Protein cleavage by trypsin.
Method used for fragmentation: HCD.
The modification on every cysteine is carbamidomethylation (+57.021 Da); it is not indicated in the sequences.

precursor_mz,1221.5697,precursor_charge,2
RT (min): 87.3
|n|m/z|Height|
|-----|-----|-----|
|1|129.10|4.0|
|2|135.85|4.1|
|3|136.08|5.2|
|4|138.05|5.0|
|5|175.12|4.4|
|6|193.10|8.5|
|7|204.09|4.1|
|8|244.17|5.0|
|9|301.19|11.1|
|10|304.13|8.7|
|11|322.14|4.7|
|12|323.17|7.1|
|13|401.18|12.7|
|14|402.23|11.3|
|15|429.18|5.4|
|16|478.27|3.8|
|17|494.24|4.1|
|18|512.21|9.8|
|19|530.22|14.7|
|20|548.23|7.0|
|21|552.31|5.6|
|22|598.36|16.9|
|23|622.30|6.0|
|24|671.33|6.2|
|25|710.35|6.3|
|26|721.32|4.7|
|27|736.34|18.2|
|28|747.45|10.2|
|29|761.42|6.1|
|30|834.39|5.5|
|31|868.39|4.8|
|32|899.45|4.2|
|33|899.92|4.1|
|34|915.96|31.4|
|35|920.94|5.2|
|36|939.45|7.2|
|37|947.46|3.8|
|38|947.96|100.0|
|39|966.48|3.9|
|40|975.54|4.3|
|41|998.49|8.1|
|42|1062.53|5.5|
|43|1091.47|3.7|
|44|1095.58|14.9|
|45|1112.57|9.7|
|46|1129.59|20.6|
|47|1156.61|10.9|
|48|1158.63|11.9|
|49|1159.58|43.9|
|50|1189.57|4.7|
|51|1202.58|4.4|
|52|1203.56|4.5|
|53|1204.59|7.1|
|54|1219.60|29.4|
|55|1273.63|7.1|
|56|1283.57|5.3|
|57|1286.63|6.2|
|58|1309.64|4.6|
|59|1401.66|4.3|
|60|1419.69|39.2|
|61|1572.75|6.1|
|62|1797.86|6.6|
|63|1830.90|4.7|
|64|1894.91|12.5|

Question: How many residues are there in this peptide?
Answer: 24 residues.

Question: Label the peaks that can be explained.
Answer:
129.10,y1-H2O
136.08,imm Y
244.17,y2
301.19,y3
304.13,GYT-H2O internal
322.14,GYT internal
323.17,PPGA internal
402.23,y4
429.18,b4-H2O
494.24,PPGAGN internal
530.22,b5-H2O
548.23,b5
598.36,y6
761.42,y7
915.96,y19-CH4SO++
939.45,y19-NH3++
947.46,y9-H2O
947.96,y19++
966.48,y20-CH4SO++
998.49,y20++
1062.53,y10
1095.58,y11-CH4SO
1159.58,y11
1189.57,precursor-CH4SO++
1273.63,y12
1283.57,b13
1572.75,y15
1797.86,y18
1830.90,y19-CH4SO
1894.91,y19

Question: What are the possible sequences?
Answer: EPGYTPPGAGNQNPPGM(ox)YPVTGPK
Estimated probability: 0.99

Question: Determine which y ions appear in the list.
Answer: y2, y3, y4, y6, y7, y10, y11, y12, y15, y18, y19 and y20.

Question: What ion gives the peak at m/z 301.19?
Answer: Peak m/z 301.19 -> y3: the last 3 residues (GPK), charge 1+.

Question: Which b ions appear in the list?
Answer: b5 and b13.